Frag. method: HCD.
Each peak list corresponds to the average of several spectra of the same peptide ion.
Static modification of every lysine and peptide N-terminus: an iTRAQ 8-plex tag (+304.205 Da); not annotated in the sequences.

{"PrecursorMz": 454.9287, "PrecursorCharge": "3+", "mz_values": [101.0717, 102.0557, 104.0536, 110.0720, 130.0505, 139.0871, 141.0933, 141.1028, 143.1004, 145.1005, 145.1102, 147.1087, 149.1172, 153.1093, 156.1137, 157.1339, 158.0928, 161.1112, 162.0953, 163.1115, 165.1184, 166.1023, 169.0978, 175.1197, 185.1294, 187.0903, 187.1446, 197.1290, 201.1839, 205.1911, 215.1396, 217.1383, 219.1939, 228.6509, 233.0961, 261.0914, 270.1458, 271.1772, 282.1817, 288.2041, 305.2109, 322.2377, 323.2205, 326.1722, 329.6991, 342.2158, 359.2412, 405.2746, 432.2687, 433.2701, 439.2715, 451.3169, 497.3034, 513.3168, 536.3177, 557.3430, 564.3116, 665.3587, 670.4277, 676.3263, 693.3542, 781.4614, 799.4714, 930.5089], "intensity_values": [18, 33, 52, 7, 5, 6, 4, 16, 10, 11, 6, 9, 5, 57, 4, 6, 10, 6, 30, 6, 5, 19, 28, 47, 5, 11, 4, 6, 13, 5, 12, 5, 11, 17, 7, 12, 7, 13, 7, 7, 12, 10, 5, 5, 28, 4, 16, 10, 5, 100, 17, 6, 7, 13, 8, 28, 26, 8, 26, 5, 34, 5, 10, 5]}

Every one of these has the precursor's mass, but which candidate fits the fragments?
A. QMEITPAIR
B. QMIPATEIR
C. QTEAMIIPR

A

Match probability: 99%
Interpreted peaks:
101.07	Imm-Q
102.06	Imm-E
104.05	Imm-M
141.10	int(PA-CO)
157.13	int(AI-CO)
158.09	y1-NH3
169.10	int(PA)
175.12	y1
185.13	int(AI)
187.14	int(IT-CO)
197.13	int(IT-H2O)
215.14	int(IT)
228.65	y4^2+
233.10	int(ME-CO)
261.09	int(ME)
270.15	int(TPA)
271.18	y2-NH3
282.18	int(PAI)
288.20	y2
305.21	intact tag
342.22	y3-NH3
359.24	y3
405.27	a1
433.27	b1
439.27	y4-NH3
536.32	a2
557.34	y5
564.31	b2
665.36	a3
670.43	y6
676.33	b3-NH3
693.35	b3
781.46	y7-H2O
799.47	y7
930.51	y8